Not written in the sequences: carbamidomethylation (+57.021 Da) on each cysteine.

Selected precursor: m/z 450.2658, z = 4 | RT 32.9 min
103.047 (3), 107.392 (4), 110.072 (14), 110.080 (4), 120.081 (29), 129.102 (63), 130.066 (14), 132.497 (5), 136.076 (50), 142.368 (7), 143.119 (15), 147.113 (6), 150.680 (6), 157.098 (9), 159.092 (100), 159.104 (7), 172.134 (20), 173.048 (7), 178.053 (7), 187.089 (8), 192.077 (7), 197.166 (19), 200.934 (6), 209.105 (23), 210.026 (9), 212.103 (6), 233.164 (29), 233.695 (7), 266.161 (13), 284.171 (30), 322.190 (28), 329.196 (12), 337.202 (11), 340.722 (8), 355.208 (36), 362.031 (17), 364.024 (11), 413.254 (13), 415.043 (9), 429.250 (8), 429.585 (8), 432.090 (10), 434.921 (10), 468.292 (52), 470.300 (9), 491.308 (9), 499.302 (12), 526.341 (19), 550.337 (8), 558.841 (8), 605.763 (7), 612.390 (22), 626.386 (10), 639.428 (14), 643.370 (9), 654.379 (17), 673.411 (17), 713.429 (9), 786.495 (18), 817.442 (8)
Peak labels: y_1 +K = 147.113 | y_2 +H = 284.171 | y_3 +A = 355.208 | y_4 +L = 468.292 | y_5 +W = 654.379 | y_6 +Y = 817.442 | b_4 = 470.300 | b_9²⁺ = 491.308 | y_1-H2O = 129.102 | y_2-H2O = 266.161 | y_3-H2O = 337.202 | b_6-NH3²⁺ = 340.722 | b_12-H2O²⁺ = 713.429 | int(LAH) = 322.190 | H immonium = 110.072 | Y immonium = 136.076 | W immonium = 159.092
Interpretation: KILDKVGINYWLAHK (high)
Modified residues: none
Calculated monoisotopic mass: 1797.0301 Da
Precursor mass error: +2.2 ppm
Intensity explained: 49%
Bond coverage: 7 of 14
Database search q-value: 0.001
Precursor neutral mass: 1797.034 Da
Order not fixed by the main ion series: K1-D4, K5-N9

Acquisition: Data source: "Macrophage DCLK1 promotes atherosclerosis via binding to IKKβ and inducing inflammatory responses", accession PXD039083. Source species: Homo sapiens. Sample conditions: strain: HEK293T; material: cell lysate immunoprecipitate; genotype: Flag-DCLK1 overexpression; extract: co-immunoprecipitation. Proteolysis: trypsin. Run on Q Exactive Plus, fragmented with HCD.